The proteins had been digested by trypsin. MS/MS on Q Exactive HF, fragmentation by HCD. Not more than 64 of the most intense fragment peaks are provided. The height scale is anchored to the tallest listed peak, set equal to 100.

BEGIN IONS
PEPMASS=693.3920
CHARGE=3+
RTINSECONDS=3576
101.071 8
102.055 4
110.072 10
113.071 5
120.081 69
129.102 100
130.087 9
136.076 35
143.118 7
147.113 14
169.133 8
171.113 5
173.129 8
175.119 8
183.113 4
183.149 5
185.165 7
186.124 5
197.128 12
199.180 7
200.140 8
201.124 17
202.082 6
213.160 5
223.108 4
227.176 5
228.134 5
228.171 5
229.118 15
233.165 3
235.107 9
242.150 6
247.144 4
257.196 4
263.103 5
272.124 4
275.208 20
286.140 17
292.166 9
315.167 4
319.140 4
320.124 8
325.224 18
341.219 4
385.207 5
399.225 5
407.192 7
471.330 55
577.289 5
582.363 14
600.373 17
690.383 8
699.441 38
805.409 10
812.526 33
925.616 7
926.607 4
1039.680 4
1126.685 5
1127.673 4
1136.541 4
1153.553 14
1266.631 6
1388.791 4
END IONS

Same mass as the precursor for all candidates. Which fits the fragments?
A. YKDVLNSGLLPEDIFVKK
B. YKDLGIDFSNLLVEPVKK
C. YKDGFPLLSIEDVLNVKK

Candidate B. Number of matched b and y ions: 4 for A, 15 for B and 4 for C.

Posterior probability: 99%
Peak annotations: 147.113 = y1 | 275.208 = y2 | 471.330 = y4 | 600.373 = y5 | 699.441 = y6 | 812.526 = y7 | 925.616 = y8 | 1126.685 = y10 | 1388.791 = y12 | 292.166 = b2 | 407.192 = b3 | 690.383 = b6 | 805.409 = b7 | 1153.553 = b10 | 1266.631 = b11 | 129.102 = y1-H2O | 130.087 = y1-NH3 | 257.196 = y2-H2O | 582.363 = y5-H2O | 341.219 = y6-H2O^2 | 143.118 = internal LG-CO | 169.133 = internal PV-CO | 171.113 = internal LG | 185.165 = internal LV-CO | 197.128 = internal PV | 199.180 = internal LL-CO | 200.140 = internal NL-CO | 201.124 = internal DL-CO | 202.082 = internal SN | 213.160 = internal LV | 227.176 = internal LL | 228.134 = internal NL | 228.171 = internal VK | 229.118 = internal DL | 235.107 = internal FS | 263.103 = internal DF | 286.140 = internal DLG | 315.167 = internal SNL | 325.224 = internal PVK | 399.225 = internal DLGI | 102.055 = E immonium | 120.081 = F immonium | 136.076 = Y immonium